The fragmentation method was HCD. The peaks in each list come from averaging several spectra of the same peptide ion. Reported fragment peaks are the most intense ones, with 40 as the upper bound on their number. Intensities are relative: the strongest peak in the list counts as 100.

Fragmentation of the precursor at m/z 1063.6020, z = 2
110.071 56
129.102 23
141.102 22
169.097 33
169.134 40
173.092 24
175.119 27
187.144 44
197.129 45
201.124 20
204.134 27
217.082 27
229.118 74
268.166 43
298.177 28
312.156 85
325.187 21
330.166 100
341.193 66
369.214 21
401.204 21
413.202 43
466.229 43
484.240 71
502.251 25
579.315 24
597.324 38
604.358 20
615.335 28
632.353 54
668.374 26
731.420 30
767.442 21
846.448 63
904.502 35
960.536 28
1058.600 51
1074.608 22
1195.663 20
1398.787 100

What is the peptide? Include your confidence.
LDTITALPVQGLHVDLVHGK (prob. 99%)

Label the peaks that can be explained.
110.071 imm H, 129.102 y1-H2O, 169.134 int(PV-CO), 173.092 int(TA), 197.129 int(PV), 201.124 a2, 204.134 y2, 217.082 int(DT), 229.118 b2, 312.156 b3-H2O, 325.187 int(PVQ), 330.166 b3, 341.193 y3, 597.324 b6-H2O, 615.335 b6, 632.353 int(PVQGLH), 668.374 y6, 767.442 y7, 904.502 y8, 1074.608 y10, 1398.787 y13

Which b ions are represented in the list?
b2, b3 and b6.